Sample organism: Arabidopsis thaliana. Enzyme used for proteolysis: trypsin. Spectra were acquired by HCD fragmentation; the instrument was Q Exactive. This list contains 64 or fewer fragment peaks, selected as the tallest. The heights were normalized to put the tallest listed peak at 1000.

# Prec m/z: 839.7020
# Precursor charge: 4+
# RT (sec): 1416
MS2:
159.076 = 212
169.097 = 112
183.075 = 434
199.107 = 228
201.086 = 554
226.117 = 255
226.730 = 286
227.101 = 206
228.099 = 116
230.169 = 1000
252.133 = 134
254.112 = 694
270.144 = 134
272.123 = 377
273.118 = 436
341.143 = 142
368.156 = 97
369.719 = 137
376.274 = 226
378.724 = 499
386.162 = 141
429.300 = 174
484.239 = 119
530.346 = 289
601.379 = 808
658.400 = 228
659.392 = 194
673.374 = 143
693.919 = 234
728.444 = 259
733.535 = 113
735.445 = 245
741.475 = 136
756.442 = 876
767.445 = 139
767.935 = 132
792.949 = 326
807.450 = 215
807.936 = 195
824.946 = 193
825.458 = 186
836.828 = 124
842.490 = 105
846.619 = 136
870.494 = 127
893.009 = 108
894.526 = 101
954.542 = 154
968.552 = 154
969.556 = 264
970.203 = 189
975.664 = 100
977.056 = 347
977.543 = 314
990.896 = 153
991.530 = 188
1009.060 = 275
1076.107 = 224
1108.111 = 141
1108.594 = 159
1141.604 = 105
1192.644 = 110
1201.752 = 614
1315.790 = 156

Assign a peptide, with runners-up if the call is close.
(+42.01)-ASANPETAK(+229.16)PTPATVDM(+15.99)ANPEELK(+229.16)K(+229.16) - high

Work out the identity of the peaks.
183.075 is b2-H2O; 201.086 is b2; 230.169 is intact tag; 252.133 is internal-TPA-H2O; 254.112 is b3-H2O; 270.144 is internal-TPA; 272.123 is b3; 273.118 is internal-SAN; 341.143 is internal-NPE; 368.156 is b4-H2O; 376.274 is y1; 386.162 is b4; 484.239 is internal-PATVD; 530.346 is internal-TAK(+229.16); 601.379 is y6++; 658.400 is y7++; 659.392 is internal-ETAK(+229.16); 693.919 is y8++; 733.535 is y2; 735.445 is y9-CH4SO++; 756.442 is internal-PETAK(+229.16); 767.445 is y9++; 767.935 is y9++ iso1; 792.949 is y10-CH4SO++; 824.946 is y10++; 825.458 is y10++ iso1; 846.619 is y3; 975.664 is y4; 977.056 is y14-CH4SO++; 977.543 is y14-CH4SO++ iso1; 990.896 is y21+++; 1009.060 is y14++; 1076.107 is y16-CH4SO++; 1108.111 is y16++; 1141.604 is b9; 1201.752 is y6; 1315.790 is y7

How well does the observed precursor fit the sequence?
We calculate m/z 839.7060, so the error is -4.8 ppm.

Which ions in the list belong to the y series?
y1, y2, y3, y4, y6, y7, y8, y9, y10, y14, y16 and y21.

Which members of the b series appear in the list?
b2, b3, b4 and b9.